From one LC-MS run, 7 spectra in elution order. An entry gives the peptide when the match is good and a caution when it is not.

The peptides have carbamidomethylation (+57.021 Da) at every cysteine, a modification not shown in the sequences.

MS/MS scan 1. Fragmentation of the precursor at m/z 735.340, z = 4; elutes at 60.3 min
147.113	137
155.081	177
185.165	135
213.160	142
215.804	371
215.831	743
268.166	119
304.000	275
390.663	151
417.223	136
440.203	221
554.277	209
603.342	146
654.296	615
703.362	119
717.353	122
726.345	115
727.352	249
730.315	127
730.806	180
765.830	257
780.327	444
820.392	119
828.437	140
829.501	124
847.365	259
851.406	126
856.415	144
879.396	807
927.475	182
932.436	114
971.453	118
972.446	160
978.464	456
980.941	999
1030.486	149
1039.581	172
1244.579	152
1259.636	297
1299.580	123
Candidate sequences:
1. HVN(+0.98)GQDQVVPGLYACGEAACASVHGANR [likely]
Peak assignments: 155.081 (internal-PG); 268.166 (internal-PGL); 390.663 (b7^2); 417.223 (y4); 440.203 (b8^2); 554.277 (y5); 654.296 (y19^3); 730.315 (y14^2); 765.830 (y15^2); 780.327 (b7); 820.392 (b15^2); 847.365 (y16^2); 851.406 (a8); 879.396 (b8); 971.453 (y9); 972.446 (y19-NH3^2); 978.464 (b9); 980.941 (y19^2); 1030.486 (y20^2); 1299.580 (y13)

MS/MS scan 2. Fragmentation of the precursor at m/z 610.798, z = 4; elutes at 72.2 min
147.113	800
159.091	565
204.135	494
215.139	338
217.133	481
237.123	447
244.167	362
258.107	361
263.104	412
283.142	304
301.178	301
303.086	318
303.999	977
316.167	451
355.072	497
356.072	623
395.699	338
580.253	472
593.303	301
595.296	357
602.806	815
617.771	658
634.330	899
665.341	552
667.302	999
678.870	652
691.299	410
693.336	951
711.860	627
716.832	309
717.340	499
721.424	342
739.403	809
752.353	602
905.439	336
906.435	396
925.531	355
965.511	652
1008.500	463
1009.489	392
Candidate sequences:
1. FREM(+15.99)IPFAVVGSDHEYQVN(+0.98)GK [probable]
Modifications: oxidation on M4 and deamidation on N19; Molecular formula: C109H162N28O34S; Cleavages seen: 9 of 20
Peak assignments: 147.113 (y1); 204.135 (y2); 316.167 (internal-PFA); 395.699 (b6^2); 580.253 (b4); 617.771 (y11^2); 665.341 (a5); 667.302 (y12^2); 693.336 (b5); 716.832 (y13^2); 717.340 (y13^2+i); 752.353 (y14^2); 1008.500 (b8)

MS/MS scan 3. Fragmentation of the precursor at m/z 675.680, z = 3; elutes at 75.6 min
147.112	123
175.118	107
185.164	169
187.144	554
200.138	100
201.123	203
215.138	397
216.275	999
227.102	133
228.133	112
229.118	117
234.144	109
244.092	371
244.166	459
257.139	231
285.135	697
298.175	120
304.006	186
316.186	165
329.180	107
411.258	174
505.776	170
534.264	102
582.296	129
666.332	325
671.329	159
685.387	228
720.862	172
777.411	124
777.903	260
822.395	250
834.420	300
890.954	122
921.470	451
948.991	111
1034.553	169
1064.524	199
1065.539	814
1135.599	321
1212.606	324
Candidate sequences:
1. GADLNLVDSLGHNALHYSK picked at isotope +1 [probable]
Modifications: none; Molecular formula: C88H138N26O29; Cleavages seen: 8 of 18
Peak assignments: 147.112 (y1); 234.144 (y2); 244.092 (b3); 534.264 (y4); 671.329 (y12^2); 720.862 (y13^2); 777.411 (y14^2); 834.420 (y15^2)

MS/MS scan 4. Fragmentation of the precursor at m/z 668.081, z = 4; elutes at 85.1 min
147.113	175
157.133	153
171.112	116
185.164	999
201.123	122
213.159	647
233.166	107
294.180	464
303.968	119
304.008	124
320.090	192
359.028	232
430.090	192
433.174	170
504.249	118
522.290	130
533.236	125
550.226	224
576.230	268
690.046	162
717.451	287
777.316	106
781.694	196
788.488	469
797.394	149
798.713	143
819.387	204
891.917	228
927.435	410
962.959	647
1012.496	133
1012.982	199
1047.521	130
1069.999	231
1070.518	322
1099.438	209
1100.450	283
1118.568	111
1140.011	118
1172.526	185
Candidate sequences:
1. IVIGM(+15.99)DVAASEFYRDGKYDLDFK picked at isotope +1 [probable]
Modifications: oxidation on M5; Molecular formula: C121H182N28O38S; Cleavages seen: 10 of 22
Peak assignments: 147.113 (y1); 171.112 (internal-IG); 185.164 (a2); 213.159 (b2); 294.180 (y2); 320.090 (internal-GM(+15.99)D); 433.174 (internal-IGM(+15.99)D); 522.290 (y4); 781.694 (y20^3); 819.387 (y21^3); 891.917 (y14^2); 927.435 (y15^2); 962.959 (y16^2); 1012.496 (y17^2); 1069.999 (y18^2)

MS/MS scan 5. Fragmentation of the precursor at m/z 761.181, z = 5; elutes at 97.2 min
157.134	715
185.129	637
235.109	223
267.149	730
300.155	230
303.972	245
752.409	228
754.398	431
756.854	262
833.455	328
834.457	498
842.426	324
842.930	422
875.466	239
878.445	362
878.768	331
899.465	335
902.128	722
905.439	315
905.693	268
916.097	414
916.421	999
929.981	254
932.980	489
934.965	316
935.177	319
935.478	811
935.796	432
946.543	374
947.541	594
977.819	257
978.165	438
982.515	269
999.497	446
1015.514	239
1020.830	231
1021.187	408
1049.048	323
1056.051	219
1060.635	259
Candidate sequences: none found

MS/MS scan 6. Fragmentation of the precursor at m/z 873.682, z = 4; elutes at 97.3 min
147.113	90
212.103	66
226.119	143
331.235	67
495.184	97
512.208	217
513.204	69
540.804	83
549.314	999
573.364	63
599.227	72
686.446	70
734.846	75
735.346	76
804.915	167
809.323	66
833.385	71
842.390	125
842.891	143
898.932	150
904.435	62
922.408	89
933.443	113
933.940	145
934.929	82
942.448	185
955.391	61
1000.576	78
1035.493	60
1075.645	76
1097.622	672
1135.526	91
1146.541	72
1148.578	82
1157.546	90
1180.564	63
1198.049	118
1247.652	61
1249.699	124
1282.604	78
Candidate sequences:
1. FN(+0.98)GGGHINHSIFWTNLSPNGGGEPQGELLEAIK [likely]
2. FNGGGHIN(+0.98)HSIFWTNLSPNGGGEPQGELLEAIK [unlikely]
Too few site-determining ions to place the modification firmly.
Peak assignments for the first candidate: 147.113 (y1); 212.103 (internal-PN); 226.119 (internal-PQ); 331.235 (y3); 512.208 (internal-PNGGGE); 540.804 (y10-NH3^2); 549.314 (y10^2); 573.364 (y5); 686.446 (y6); 734.846 (b13^2); 735.346 (b13^2+i); 804.915 (y16^2); 833.385 (b15-H2O^2); 842.390 (b15^2); 842.891 (b15^2+i); 898.932 (b16^2); 933.443 (b17-H2O^2); 933.940 (b17-NH3^2); 942.448 (b17^2); 1000.576 (y9); 1097.622 (y10); 1135.526 (b11); 1198.049 (b23^2); 1282.604 (b12)

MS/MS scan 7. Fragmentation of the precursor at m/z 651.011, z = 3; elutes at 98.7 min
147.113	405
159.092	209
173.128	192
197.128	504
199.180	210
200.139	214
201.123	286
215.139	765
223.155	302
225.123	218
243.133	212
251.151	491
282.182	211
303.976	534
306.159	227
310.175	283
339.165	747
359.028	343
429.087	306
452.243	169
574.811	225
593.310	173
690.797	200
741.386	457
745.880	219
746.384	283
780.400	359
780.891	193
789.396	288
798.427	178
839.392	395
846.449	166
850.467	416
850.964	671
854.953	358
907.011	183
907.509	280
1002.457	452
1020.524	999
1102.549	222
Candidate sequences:
1. EINLWFKPEELIEYK [probable]
Modifications: none; Molecular formula: C94H139N19O26; Cleavages seen: 6 of 14
Peak assignments: 147.113 (y1); 159.092 (immonium W); 215.139 (a2); 225.123 (b2-H2O); 243.133 (b2); 310.175 (y2); 339.165 (b3-H2O); 452.243 (b4-H2O); 574.811 (y9^2); 741.386 (y11^2); 846.449 (y13-NH3^2); 854.953 (y13^2); 1020.524 (y8)

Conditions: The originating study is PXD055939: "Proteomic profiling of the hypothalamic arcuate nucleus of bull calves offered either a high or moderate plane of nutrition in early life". Organism(s): Bos taurus. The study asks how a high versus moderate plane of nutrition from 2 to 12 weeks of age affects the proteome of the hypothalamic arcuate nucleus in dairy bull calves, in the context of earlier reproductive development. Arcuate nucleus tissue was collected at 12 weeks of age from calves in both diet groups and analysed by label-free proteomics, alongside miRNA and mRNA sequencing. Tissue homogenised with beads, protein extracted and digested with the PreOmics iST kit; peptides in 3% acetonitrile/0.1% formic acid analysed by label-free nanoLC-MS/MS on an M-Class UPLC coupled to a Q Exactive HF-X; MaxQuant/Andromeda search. Sample details: material: hypothalamic arcuate nucleus. Digestion protease: trypsin. Fragmentation used: HCD.